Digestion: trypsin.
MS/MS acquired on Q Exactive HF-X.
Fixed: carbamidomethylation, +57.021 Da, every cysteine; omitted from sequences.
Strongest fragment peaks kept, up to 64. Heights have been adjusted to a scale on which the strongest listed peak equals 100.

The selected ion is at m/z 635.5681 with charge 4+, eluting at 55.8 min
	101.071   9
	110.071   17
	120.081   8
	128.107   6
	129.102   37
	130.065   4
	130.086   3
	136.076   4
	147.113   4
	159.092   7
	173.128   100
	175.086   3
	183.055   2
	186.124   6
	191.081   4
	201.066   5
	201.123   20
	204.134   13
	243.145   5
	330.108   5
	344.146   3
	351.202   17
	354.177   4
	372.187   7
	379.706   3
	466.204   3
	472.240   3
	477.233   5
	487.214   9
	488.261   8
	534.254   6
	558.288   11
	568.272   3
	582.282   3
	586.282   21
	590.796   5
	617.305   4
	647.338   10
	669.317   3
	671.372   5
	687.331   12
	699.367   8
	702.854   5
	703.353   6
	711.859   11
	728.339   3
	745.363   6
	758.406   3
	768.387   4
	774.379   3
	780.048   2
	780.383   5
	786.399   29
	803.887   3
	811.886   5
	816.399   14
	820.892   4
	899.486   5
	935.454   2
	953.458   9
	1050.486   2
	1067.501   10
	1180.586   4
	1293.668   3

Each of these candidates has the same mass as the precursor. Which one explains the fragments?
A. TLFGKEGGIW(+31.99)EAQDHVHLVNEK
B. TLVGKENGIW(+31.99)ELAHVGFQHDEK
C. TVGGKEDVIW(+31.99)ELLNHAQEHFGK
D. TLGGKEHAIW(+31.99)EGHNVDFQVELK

C fits best.

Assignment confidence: highly likely
Annotated peaks: 173.128 [a2], 129.102 [y1-H2O], 786.399 [b8], 201.123 [b2], 110.071 [immonium H], 351.202 [y3], 816.399 [y7], 204.134 [y2], 687.331 [b7], 711.859 [y12^2+], 1067.501 [y9], 647.338 [y11^2+], 953.458 [y8], 101.071 [immonium Q], 488.261 [y4], 120.081 [immonium F], 159.092 [immonium W], 372.187 [internal GGKE], 745.363 [y6], 534.254 [y9^2+], 186.124 [y2-H2O], 703.353 [y12-NH3^2+], 590.796 [y10^2+], 702.854 [y12-H2O^2+], 477.233 [y8^2+], 811.886 [y13-H2O^2+], 243.145 [internal GGK], 899.486 [b9], 780.383 [y20^3+], 147.113 [y1], 617.305 [y5], 768.387 [b8-H2O], 1180.586 [y10], 820.892 [y13^2+], 758.406 [a8], 472.240 [internal KEDV], 344.146 [internal EDV], 130.086 [y1-NH3], 669.317 [b7-H2O], 728.339 [y6-NH3], 466.204 [internal HAQE], 1293.668 [y11], 582.282 [y10-NH3^2+], 935.454 [y8-H2O]